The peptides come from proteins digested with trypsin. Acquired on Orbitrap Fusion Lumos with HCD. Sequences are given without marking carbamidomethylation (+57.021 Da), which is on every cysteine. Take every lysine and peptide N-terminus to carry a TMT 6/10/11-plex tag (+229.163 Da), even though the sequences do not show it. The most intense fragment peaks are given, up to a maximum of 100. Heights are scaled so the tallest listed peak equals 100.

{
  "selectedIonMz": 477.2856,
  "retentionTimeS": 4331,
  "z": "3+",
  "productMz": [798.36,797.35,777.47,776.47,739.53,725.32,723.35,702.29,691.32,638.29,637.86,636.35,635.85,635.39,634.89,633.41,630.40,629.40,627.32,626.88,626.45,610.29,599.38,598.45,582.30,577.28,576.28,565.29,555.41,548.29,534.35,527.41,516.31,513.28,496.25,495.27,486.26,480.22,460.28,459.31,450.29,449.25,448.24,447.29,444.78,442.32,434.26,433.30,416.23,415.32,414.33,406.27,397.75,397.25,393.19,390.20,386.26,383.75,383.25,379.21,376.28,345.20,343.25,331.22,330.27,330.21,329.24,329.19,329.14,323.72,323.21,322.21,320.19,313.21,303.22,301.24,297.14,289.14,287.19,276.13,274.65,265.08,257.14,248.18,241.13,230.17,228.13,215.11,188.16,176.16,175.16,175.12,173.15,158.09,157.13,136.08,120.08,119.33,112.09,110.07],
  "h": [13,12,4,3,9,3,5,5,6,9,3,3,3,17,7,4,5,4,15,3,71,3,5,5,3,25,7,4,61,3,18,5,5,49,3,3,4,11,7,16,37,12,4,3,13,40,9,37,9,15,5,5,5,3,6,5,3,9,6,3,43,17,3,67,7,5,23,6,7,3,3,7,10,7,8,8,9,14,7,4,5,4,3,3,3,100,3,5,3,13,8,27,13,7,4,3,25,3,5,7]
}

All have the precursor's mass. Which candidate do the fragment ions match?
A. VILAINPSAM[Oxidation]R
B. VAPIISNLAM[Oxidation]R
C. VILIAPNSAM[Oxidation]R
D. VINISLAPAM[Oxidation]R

A, that is, VILAINPSAM[Oxidation]R. Matched ions (b and y): 11 for A, 3 for B, 8 for C and 4 for D.

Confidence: confident
Ion assignments: imm(R-17) at 112.09 | y1-17 at 158.09 | y1 at 175.12 | intact tag at 230.17 | y5-64^2+ at 257.14 | y5^2+ at 289.14 | a1 at 301.24 | y3-64 at 329.19 | b1 at 329.24 | y3 at 393.19 | a2 at 414.33 | y4-64 at 416.23 | b2 at 442.32 | y4 at 480.22 | y9-17^2+ at 486.26 | y5-64 at 513.28 | a3 at 527.41 | b3 at 555.41 | y5 at 577.28 | a4 at 598.45 | b4 at 626.45 | y6-64 at 627.32 | y6 at 691.32 | b5 at 739.53